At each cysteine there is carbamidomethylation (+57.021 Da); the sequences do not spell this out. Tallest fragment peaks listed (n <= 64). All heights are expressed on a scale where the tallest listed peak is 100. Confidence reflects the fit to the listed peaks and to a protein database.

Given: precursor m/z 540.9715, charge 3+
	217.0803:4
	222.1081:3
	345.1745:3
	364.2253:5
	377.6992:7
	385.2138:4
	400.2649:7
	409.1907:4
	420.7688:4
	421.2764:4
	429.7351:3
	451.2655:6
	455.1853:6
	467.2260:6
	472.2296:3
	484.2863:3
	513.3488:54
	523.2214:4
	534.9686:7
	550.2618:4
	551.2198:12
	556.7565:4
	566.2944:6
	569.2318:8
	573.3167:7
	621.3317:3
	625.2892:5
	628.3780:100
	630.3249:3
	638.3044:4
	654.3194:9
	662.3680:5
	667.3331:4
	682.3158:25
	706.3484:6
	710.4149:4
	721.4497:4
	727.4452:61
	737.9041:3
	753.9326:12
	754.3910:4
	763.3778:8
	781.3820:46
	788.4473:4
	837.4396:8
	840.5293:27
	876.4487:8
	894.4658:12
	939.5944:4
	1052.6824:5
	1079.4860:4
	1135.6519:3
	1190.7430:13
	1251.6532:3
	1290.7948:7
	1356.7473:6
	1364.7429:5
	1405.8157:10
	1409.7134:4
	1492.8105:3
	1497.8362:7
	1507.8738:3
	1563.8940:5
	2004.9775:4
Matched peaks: 217.0803 (int TD) | 364.2253 (y6++) | 400.2649 (y3) | 420.7688 (y7++) | 451.2655 (int THLV) | 455.1853 (int TDTH) | 467.2260 (int DTHL) | 484.2863 (int VDLR) | 513.3488 (y4) | 534.9686 (parent-H2O+++) | 551.2198 (b6-H2O) | 569.2318 (b6) | 628.3780 (y5) | 654.3194 (a7) | 682.3158 (b7) | 710.4149 (y6-NH3) | 727.4452 (y6) | 737.9041 (b14++) | 753.9326 (y13++) | 763.3778 (b8-H2O) | 781.3820 (b8) | 840.5293 (y7) | 876.4487 (b9-H2O) | 894.4658 (b9) | 939.5944 (y8) | 1052.6824 (y9) | 1290.7948 (y11) | 1405.8157 (y12) | 1563.8940 (y14)
Best hit: GGTDTHLVLVDLRPK, probability 99%
Modified residues: none
Chemical formula: C71H121N21O22
Theoretical neutral mass: 1619.8995 Da
Precursor mass error: -4.2 ppm
Species: Mus musculus
Measured neutral mass: 1619.893 Da
Peptide ends: one end was not made by the enzyme
Residues whose order the peaks leave open: T5-H6, R13-P14

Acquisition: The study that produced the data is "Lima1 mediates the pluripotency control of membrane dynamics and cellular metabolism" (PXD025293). The biological source of the sample is Mus musculus. Sample conditions: treatment: proximity-dependent biotinylation of Lima1 interactors; extract: anti-biotin antibody enrichment of biotinylated peptides. The proteins underwent trypsin digestion. Note that the instrument was timsTOF Pro. Note that fragments of known charge are reported as if singly charged.